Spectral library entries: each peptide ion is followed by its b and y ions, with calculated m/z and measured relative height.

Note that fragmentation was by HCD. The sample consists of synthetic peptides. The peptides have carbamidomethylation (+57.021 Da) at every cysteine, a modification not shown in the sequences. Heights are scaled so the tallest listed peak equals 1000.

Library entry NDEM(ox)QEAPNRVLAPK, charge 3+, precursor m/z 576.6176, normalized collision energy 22
147.1128 / 13 = y(1),
230.0771 / 380 = b(2),
244.1656 / 105 = y(2),
315.2027 / 26 = y(3),
359.1198 / 141 = b(3),
399.2532 / 15 = y(7)^2+,
428.2867 / 8 = y(4),
447.7796 / 333 = y(8)^2+,
483.2982 / 448 = y(9)^2+,
506.1552 / 69 = b(4),
547.8195 / 363 = y(10)^2+,
601.2488 / 7 = b(10)^2+,
611.8488 / 515 = y(11)^2+,
634.2137 / 27 = b(5),
650.7830 / 18 = b(11)^2+,
685.3665 / 737 = y(12)^2+,
707.3250 / 15 = b(12)^2+,
742.8436 / 40 = b(13)^2+,
749.8878 / 1000 = y(13)^2+,
763.2563 / 55 = b(6),
807.4012 / 333 = y(14)^2+,
834.2934 / 30 = b(7),
894.5519 / 10 = y(8)

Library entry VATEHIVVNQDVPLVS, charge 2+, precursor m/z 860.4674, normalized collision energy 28
106.0499 / 3 = y(1),
171.1128 / 17 = b(2),
205.1183 / 120 = y(2),
272.1605 / 5 = b(3),
318.2024 / 22 = y(3),
401.2031 / 4 = b(4),
415.2551 / 1000 = y(4),
425.2451 / 9 = b(8)^2+,
482.2665 / 12 = b(9)^2+,
514.3235 / 25 = y(5),
538.2620 / 83 = b(5),
546.2958 / 39 = b(10)^2+,
603.8093 / 485 = b(11)^2+,
651.3461 / 227 = b(6),
653.3435 / 184 = b(12)^2+,
701.8699 / 85 = b(13)^2+,
750.4145 / 280 = b(7),
757.4091 / 5 = y(7),
758.4119 / 44 = b(14)^2+,
807.9461 / 7 = b(15)^2+,
849.4828 / 274 = b(8),
871.4520 / 5 = y(8),
963.5258 / 81 = b(9),
1091.5844 / 59 = b(10),
1206.6113 / 349 = b(11),
1305.6797 / 800 = b(12),
1515.8165 / 21 = b(14)

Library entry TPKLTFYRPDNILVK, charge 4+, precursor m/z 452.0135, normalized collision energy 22
147.1128 / 178 = y(1),
180.1363 / 34 = y(3)^2+,
199.1077 / 19 = b(2),
236.6783 / 37 = y(4)^2+,
246.1812 / 188 = y(2),
271.1708 / 77 = b(5)^2+,
327.2027 / 26 = b(3),
336.5273 / 10 = b(8)^3+,
344.7050 / 52 = b(6)^2+,
359.2653 / 500 = y(3),
373.2170 / 26 = y(9)^3+,
399.7396 / 8 = y(7)^2+,
407.2205 / 17 = b(10)^3+,
422.2398 / 119 = y(10)^3+,
426.2367 / 10 = b(7)^2+,
440.2867 / 59 = b(4),
445.2348 / 77 = b(11)^3+,
455.9224 / 30 = y(11)^3+,
472.3493 / 49 = y(4),
477.7902 / 72 = y(8)^2+,
504.2873 / 19 = b(8)^2+,
536.3154 / 70 = y(13)^3+,
541.3344 / 161 = b(5),
559.3218 / 884 = y(9)^2+,
568.6663 / 1000 = y(14)^3+,
586.3923 / 16 = y(5),
610.3271 / 148 = b(10)^2+,
632.8561 / 430 = y(10)^2+,
667.3486 / 981 = b(11)^2+,
683.3799 / 66 = y(11)^2+,
688.4028 / 36 = b(6),
723.8906 / 209 = b(12)^2+,
739.9219 / 88 = y(12)^2+,
780.4327 / 34 = b(13)^2+,
798.4720 / 11 = y(7),
803.9694 / 12 = y(13)^2+

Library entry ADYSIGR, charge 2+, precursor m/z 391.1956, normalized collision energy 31
175.1190 / 353 = y(1),
187.0713 / 191 = b(2),
232.1404 / 191 = y(2),
345.2245 / 353 = y(3),
432.2565 / 987 = y(4),
595.3198 / 1000 = y(5),
710.3468 / 291 = y(6)

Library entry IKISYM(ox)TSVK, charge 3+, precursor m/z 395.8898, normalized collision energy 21
147.1128 / 98 = y(1),
217.6341 / 13 = y(4)^2+,
242.1863 / 110 = b(2),
246.1812 / 40 = y(2),
291.1518 / 57 = y(5)^2+,
303.1865 / 29 = b(5)^2+,
333.2133 / 113 = y(3),
355.2704 / 26 = b(3),
372.6835 / 63 = y(6)^2+,
376.7042 / 60 = b(6)^2+,
416.1995 / 24 = y(7)^2+,
427.2280 / 11 = b(7)^2+,
434.2609 / 410 = y(4),
442.3024 / 27 = b(4),
472.7415 / 148 = y(8)^2+,
520.2783 / 96 = b(9)^2+,
536.7890 / 1000 = y(9)^2+,
581.2963 / 164 = y(5),
605.3657 / 68 = b(5),
744.3597 / 66 = y(6),
752.4011 / 18 = b(6),
831.3917 / 148 = y(7),
940.4808 / 8 = b(8),
944.4758 / 37 = y(8)

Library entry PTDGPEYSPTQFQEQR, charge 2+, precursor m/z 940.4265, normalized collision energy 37
175.1190 / 131 = y(1),
199.1077 / 163 = b(2),
303.1775 / 255 = y(2),
314.1347 / 157 = b(3),
371.1561 / 136 = b(4),
432.2201 / 63 = y(3),
517.2567 / 11 = y(8)^2+,
560.2787 / 106 = y(4),
597.2515 / 58 = b(6),
707.3471 / 157 = y(5),
760.3148 / 25 = b(7),
835.4057 / 99 = y(6),
847.3469 / 10 = b(8),
936.4534 / 89 = y(7),
1033.5061 / 1000 = y(8),
1120.5382 / 765 = y(9),
1283.6014 / 385 = y(10),
1412.6440 / 76 = y(11),
1509.6969 / 166 = y(12),
1566.7183 / 202 = y(13),
1681.7452 / 69 = y(14),
1782.7930 / 27 = y(15)

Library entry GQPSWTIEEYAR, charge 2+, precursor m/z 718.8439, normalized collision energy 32
175.1190 / 74 = y(1),
186.0873 / 323 = b(2),
246.1561 / 44 = y(2),
409.2194 / 94 = y(3),
534.2615 / 33 = y(8)^2+,
538.2620 / 156 = y(4),
626.3038 / 448 = y(10)^2+,
667.3046 / 356 = y(5),
690.3331 / 17 = y(11)^2+,
780.3887 / 372 = y(6),
881.4363 / 678 = y(7),
1067.5156 / 502 = y(8),
1154.5476 / 442 = y(9),
1251.6005 / 1000 = y(10)

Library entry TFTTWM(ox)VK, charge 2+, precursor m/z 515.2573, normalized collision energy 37
147.1128 / 601 = y(1),
246.1812 / 515 = y(2),
249.1234 / 1000 = b(2),
340.6754 / 26 = y(5)^2+,
350.1711 / 91 = b(3),
393.2166 / 926 = y(3),
451.2187 / 25 = b(4),
579.2960 / 794 = y(4),
680.3436 / 462 = y(5),
781.3913 / 769 = y(6),
928.4597 / 45 = y(7)

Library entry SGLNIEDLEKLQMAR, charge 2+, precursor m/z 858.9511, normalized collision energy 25
175.1190 / 182 = y(1),
246.1561 / 85 = y(2),
258.1448 / 182 = b(3),
372.1878 / 405 = b(4),
377.1966 / 244 = y(3),
485.2718 / 350 = b(5),
505.2551 / 409 = y(4),
614.3144 / 138 = b(6),
616.8188 / 52 = y(10)^2+,
618.3392 / 354 = y(5),
673.3608 / 156 = y(11)^2+,
729.3414 / 152 = b(7),
730.3823 / 597 = y(12)^2+,
746.4341 / 432 = y(6),
771.8953 / 39 = b(14)^2+,
786.9243 / 236 = y(13)^2+,
815.4351 / 135 = y(14)^2+,
842.4254 / 177 = b(8),
875.4767 / 412 = y(7),
971.4680 / 98 = b(9),
988.5608 / 352 = y(8),
1099.5630 / 63 = b(10),
1103.5878 / 463 = y(9),
1212.6471 / 171 = b(11),
1232.6304 / 1000 = y(10),
1340.7056 / 93 = b(12),
1345.7144 / 188 = y(11),
1459.7573 / 122 = y(12),
1471.7461 / 51 = b(13),
1542.7832 / 43 = b(14)

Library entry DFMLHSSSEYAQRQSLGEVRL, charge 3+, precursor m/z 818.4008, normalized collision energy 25
263.1026 / 228 = b(2),
387.2714 / 152 = y(3),
394.1431 / 271 = b(3),
507.2272 / 85 = b(4),
644.2861 / 178 = b(5),
710.3888 / 115 = y(12)^2+,
861.9421 / 255 = y(15)^2+,
905.4581 / 1000 = y(16)^2+,
973.9875 / 821 = y(17)^2+,
1030.5297 / 298 = y(18)^2+,
1033.9655 / 132 = b(18)^2+,
1096.0498 / 107 = y(19)^2+